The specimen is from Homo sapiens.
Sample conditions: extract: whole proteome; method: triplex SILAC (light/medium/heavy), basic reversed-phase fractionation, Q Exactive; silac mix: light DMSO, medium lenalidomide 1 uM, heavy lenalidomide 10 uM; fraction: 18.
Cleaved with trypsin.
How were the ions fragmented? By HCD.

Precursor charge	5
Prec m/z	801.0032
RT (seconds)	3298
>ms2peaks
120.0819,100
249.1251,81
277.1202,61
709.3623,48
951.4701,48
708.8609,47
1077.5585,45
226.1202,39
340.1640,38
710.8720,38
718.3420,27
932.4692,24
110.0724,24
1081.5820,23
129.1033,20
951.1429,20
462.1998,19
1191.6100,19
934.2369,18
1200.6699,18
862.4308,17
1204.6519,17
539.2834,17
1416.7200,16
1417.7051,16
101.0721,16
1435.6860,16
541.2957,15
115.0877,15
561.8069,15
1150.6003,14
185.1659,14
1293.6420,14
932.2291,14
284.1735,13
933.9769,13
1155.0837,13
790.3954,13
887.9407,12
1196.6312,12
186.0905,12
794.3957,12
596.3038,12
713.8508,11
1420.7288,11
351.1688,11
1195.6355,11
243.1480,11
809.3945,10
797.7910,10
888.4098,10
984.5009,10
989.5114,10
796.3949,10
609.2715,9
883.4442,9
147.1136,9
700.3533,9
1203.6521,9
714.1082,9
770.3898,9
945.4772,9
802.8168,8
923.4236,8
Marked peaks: 147.1136: y1; 284.1735: y2; 1077.5585: y9; 539.2834: y9^2; 1191.6100: y10; 596.3038: y10^2; 1416.7200: y12; 708.8609: y12^2; 951.1429: y26^3; 277.1202: b2; 462.1998: b4; 609.2715: b5; 809.3945: b7; 923.4236: b8; 1150.6003: b10; 862.4308: b24^3; 129.1033: y1-18; 700.3533: y12-17^2; 249.1251: a2; 186.0905: int. GQ; 226.1202: int. QP; 243.1480: int. NK; 340.1640: int. PQN; 101.0721: imm. Q; 110.0724: imm. H; 120.0819: imm. F; 709.3623: y12^2+i; 951.4701: y26^3+i
Rank 1: FEGQFSINKVPGNFHVSTHSATAQPQNPDMTHVIHK
Posterior probability: 0.90
Next best: none in contention
Chemical formula: C177H266N52O53S; Mass error: +8.9 ppm; Cleavages seen: 11 of 35; From protein: Endoplasmic reticulum-Golgi intermediate compartment protein 1 (ERGIC1, Q969X5); Protein positions: 117-152; Taxon: Homo sapiens; Residues the ladder does not order: F1-E2, G3-Q4, S6-I7, K9-V10, P11-Q24, P25-Q26, P28-I34